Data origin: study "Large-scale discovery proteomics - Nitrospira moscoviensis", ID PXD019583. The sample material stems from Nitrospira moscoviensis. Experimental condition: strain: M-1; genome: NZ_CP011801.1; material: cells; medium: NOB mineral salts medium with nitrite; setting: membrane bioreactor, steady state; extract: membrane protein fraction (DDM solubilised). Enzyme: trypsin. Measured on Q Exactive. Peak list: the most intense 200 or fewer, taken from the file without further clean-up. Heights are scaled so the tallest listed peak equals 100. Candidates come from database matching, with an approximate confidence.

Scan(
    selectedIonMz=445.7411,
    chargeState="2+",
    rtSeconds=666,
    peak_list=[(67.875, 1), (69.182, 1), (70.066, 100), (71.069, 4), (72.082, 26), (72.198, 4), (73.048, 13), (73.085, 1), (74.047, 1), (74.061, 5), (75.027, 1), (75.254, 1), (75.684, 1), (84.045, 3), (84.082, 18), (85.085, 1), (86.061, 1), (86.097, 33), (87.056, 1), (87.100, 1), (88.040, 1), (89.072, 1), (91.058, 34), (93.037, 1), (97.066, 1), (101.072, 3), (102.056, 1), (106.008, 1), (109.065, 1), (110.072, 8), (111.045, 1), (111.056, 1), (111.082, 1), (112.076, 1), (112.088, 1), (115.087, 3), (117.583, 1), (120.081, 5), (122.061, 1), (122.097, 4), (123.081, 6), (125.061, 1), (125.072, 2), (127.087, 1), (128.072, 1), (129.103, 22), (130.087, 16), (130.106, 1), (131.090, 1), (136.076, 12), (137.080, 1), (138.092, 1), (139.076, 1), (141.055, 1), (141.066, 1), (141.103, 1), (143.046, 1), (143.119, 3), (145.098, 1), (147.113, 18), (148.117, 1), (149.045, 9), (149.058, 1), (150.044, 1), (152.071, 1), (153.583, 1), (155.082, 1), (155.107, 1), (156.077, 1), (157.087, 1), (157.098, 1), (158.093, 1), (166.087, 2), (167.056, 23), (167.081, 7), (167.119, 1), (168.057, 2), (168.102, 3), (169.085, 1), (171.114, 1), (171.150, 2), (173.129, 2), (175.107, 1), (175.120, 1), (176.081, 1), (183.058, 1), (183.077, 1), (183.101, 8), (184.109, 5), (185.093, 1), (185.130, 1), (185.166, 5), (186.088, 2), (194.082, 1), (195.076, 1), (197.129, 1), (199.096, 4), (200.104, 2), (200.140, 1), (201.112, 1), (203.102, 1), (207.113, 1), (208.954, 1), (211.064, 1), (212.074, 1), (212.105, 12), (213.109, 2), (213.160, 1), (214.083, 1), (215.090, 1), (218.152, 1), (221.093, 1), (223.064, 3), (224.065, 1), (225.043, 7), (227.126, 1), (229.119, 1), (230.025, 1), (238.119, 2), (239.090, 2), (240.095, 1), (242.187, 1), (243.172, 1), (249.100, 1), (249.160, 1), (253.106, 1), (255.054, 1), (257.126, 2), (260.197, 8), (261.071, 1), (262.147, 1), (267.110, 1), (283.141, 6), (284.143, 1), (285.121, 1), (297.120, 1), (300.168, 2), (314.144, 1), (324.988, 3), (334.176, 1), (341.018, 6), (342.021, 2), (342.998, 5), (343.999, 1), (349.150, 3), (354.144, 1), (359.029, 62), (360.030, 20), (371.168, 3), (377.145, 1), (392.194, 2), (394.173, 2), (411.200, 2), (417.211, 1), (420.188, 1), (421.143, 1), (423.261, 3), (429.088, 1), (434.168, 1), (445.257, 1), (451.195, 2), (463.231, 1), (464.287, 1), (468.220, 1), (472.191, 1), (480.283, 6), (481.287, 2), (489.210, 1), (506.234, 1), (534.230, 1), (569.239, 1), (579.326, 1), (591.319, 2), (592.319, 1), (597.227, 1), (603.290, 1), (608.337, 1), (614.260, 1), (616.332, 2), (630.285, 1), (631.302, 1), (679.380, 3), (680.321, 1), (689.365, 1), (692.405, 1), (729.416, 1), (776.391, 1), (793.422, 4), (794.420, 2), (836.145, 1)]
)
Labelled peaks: {"147.11": "y1", "260.20": "y2", "423.26": "y3", "480.28": "y4", "608.34": "y5", "679.38": "y6", "793.42": "y7", "212.11": "b2", "283.14": "b3", "411.20": "b4", "468.22": "b5", "129.10": "y1-H2O", "130.09": "y1-NH3", "242.19": "y2-H2O", "243.17": "y2-NH3", "591.32": "y5-NH3", "776.39": "y7-NH3", "195.08": "b2-NH3", "394.17": "b4-NH3", "451.20": "b5-NH3", "614.26": "b6-NH3", "184.11": "a2", "257.13": "AQG internal", "314.14": "NAQ internal", "334.18": "GYL internal", "349.15": "QGY internal", "371.17": "NAQG internal", "420.19": "AQGY internal", "70.07": "imm. P", "84.05": "imm. Q-NH3", "84.08": "imm. K-NH3", "86.10": "imm. L/I", "87.06": "imm. N", "101.07": "imm. Q", "136.08": "imm. Y", "71.07": "imm. P M+1", "85.09": "imm. K-NH3 M+1", "87.10": "imm. L/I M+1", "130.11": "y1-H2O M+1", "131.09": "y1-NH3 M+1", "137.08": "imm. Y M+1", "148.12": "y1 M+1", "213.11": "b2 M+1", "284.14": "b3 M+1", "481.29": "y4 M+1", "592.32": "y5-NH3 M+1", "794.42": "y7 M+1"}
Interpretation: PNAQGYLK
Match confidence: 0.99
Mods: none
Chemical formula: C40H63N11O12
Share of listed intensity explained: 45%
Bonds covered: 7 of 7
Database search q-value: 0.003
Protein match: Putative monohem cytochrome c (NITMOv2_3641, A0A0K2GGE8)
Cleavage: one end was not made by the enzyme
Residues whose order the peaks leave open: none